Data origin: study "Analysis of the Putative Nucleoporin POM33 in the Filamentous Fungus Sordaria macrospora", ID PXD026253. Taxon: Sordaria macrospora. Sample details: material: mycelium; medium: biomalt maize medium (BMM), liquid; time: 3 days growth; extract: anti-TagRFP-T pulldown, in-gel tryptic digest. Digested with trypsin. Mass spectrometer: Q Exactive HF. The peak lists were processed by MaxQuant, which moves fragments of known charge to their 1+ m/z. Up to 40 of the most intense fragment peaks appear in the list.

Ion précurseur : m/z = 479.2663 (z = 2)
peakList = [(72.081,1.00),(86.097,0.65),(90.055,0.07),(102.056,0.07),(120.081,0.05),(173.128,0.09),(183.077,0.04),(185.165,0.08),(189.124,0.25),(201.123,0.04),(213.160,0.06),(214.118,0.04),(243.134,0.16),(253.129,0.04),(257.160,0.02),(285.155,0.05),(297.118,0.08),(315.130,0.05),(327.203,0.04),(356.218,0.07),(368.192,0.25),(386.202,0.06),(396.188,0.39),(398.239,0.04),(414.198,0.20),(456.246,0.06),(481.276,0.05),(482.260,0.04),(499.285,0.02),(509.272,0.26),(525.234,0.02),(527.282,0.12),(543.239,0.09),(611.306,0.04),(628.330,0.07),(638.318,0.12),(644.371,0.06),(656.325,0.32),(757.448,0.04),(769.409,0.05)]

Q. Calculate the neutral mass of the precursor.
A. 956.518 Da, calculated as (m/z − 1.00728) × 2.

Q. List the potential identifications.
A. EAGGVIELVA
Chance of being right: 0.99

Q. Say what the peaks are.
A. 90.055 y1, 189.124 y2, 757.448 y8, 315.130 b4, 414.198 b5, 527.282 b6, 656.325 b7, 769.409 b8, 183.077 b2-H2O, 297.118 b4-H2O, 396.188 b5-H2O, 509.272 b6-H2O, 638.318 b7-H2O, 102.056 a1, 386.202 a5, 499.285 a6, 628.330 a7, 185.165 internal VI-CO, 213.160 internal VI, 214.118 internal GGV, 243.134 internal IE, 285.155 internal AGGV, 327.203 internal GGVI, 356.218 internal IEL, 72.081 immonium V, 86.097 immonium L/I

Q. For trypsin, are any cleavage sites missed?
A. Zero.

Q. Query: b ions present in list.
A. b4, b5, b6, b7 and b8.

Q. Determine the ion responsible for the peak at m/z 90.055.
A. m/z 90.055 is assigned as y1, that is, the last residue (A), charge 1+.

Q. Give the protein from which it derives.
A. Large ribosomal subunit protein uL15 (SMACR_02651, A0A8S9A377), residues 140 to 149.